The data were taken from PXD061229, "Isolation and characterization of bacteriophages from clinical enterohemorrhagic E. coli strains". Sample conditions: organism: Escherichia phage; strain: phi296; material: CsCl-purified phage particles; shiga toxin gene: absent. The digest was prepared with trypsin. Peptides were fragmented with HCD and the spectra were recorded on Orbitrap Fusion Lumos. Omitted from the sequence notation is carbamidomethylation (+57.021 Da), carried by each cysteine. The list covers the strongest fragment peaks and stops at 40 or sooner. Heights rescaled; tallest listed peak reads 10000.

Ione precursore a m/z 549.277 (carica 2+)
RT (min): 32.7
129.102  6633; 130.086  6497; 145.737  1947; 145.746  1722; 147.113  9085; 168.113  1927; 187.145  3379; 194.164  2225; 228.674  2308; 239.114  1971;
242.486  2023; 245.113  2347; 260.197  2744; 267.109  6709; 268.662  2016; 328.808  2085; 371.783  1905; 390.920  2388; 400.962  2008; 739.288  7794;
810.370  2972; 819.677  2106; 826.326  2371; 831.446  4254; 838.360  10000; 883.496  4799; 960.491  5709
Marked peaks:
  147.113 y1 +K
  260.197 y2 +L
  831.446 y7
  960.491 y8 +E
  267.109 b2 +HE
  739.288 b6
  838.360 b7 +V
  129.102 y1-H2O
  130.086 y1-NH3
  239.114 a2
Peptide matches:
  HEELDDVLK (99%)
Molecular formula: C47H76N12O18; Theoretical neutral mass: 1096.5401 Da